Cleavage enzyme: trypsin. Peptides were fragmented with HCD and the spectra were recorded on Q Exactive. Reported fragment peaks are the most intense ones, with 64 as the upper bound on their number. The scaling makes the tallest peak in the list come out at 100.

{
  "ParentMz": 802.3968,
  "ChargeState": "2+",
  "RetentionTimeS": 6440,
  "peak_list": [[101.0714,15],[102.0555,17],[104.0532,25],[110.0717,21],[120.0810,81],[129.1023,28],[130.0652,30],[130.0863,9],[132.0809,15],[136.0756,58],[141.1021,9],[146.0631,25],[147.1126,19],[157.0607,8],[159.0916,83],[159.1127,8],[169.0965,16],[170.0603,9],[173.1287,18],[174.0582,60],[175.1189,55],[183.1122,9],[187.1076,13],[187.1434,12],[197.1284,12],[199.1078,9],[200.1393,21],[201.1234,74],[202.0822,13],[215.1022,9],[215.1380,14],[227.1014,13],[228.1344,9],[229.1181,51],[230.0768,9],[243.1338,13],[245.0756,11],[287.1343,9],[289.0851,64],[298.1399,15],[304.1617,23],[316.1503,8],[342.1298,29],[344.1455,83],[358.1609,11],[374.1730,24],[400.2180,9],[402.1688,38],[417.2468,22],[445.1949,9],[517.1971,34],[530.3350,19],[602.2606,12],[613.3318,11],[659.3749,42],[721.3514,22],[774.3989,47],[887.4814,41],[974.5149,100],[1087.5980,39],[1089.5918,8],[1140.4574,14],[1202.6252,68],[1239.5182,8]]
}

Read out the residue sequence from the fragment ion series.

Precursor (2+) at m/z 802.3968: neutral mass 1602.779 Da.

y fragments, read from the C-terminus, starting with one water and one proton (19.018):
y1 175.1189: +156.1011 = R
y2 304.1617: +129.0428 = E
y3 417.2468: +113.0851 = L/I
y4 530.3350: +113.0882 = L/I
y5 659.3749: +129.0399 = E
y6 774.3989: +115.0240 = D
y7 887.4814: +113.0825 = L/I
y8 974.5149: +87.0335 = S
y9 1087.5980: +113.0831 = L/I
y10 1202.6252: +115.0272 = D
From the final y ion to the whole peptide (MH+): 401.16 = an unresolved gap

In the b series, reading runs from the N-terminus and begins at a proton (1.007):
b1 174.0582: +173.0509 = M with the terminal +42.01
b2 289.0851: +115.0269 = D
b3 402.1688: +113.0837 = L/I
b4 517.1971: +115.0283 = D

The peptide matched here is [+42.0106]-MDIDLSLDEIIER; its mass is calculated as 1602.781 Da. Note that the steps do not separate L from I.

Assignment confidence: 99%
Matched peaks:
ion	m/z
y8	974.51
int. DID	344.15
int. LS	201.12
y10	1202.63
b2	289.09
b1	174.06
y1	175.12
int. DI	229.12
y6	774.40
y5	659.37
y7	887.48
y9	1087.60
b3	402.17
b4	517.20
Imm-M	104.05
a1	146.06
a3	374.17
y2	304.16
y3	417.25
y4	530.34
int. LS-CO	173.13
Imm-E	102.06
int. DLS-H2O	298.14
int. EI-CO	215.14
int. EI	243.13
int. LDE	358.16
int. DE	245.08
int. SLDE	445.19
y2-NH3	287.13
y3-NH3	400.22
int. LS-H2O	183.11
int. DLS	316.15